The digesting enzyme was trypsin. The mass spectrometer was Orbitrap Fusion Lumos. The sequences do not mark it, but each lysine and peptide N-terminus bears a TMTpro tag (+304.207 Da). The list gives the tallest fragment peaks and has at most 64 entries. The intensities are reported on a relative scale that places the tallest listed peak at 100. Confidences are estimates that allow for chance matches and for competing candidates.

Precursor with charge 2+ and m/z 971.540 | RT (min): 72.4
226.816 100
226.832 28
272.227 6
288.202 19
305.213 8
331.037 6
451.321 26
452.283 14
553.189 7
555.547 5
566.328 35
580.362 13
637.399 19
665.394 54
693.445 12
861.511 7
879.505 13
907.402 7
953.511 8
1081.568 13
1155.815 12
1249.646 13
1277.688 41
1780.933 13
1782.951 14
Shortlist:
#1 FNVPVSDADIEK | very strong, 99%
Modifications: only the fixed ones | Formula: C75[13C]14H142N16[15N]4O27 | Explained intensity: 54% | Bond coverage: 8 of 11 | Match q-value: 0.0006
Identified fragments:
| m/z | ion |
|---|---|
| 451.321 | y1 |
| 580.362 | y2 |
| 693.445 | y3 |
| 879.505 | y5 |
| 1081.568 | y7 |
| 1277.688 | y9 |
| 452.283 | b1 |
| 566.328 | b2 |
| 665.394 | b3 |
| 861.511 | b5 |
| 1249.646 | b9 |
| 637.399 | a3 |
| 305.213 | whole tag |